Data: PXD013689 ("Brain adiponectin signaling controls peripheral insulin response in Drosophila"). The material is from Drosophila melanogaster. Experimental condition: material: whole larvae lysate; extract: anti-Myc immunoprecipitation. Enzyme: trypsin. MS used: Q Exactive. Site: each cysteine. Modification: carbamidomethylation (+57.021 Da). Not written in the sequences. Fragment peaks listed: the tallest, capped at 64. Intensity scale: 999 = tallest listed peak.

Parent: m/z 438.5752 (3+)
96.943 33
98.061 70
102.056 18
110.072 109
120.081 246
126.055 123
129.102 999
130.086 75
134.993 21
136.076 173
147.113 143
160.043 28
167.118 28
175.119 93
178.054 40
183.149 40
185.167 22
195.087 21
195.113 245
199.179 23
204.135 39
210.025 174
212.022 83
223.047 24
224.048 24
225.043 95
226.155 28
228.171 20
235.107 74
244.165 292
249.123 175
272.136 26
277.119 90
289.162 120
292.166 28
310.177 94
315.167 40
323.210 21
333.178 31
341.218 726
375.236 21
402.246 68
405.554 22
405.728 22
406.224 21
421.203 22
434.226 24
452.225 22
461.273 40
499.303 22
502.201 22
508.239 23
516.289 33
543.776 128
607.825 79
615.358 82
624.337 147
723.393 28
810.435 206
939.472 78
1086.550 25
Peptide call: VKFESVYKEGK
Confidence: 99%
Modifications: none | Chemical formula: C61H96N14O18 | Theoretical neutral mass: 1312.7027 Da | Precursor error: +0.8 ppm | Source protein: 60S ribosomal protein L27 (RpL27, Q9VBN5) | Protein positions: 115-125 | Observed mass: 1312.704 Da
Matched peaks: 102.056 is immonium E; 120.081 is immonium F; 129.102 is y(1)-H2O+; 130.086 is y(1)-NH3+; 136.076 is immonium Y; 147.113 is y(1)+; 204.135 is y(2)+; 228.171 is b(2)+; 315.167 is y(3)-H2O+; 333.178 is y(3)+; 375.236 is b(3)+; 405.554 is y(10)+++; 405.728 is y(7)++; 461.273 is y(4)+; 543.776 is y(9)++; 607.825 is y(10)++; 624.337 is y(5)+; 810.435 is y(7)+; 939.472 is y(8)+; 1086.550 is y(9)+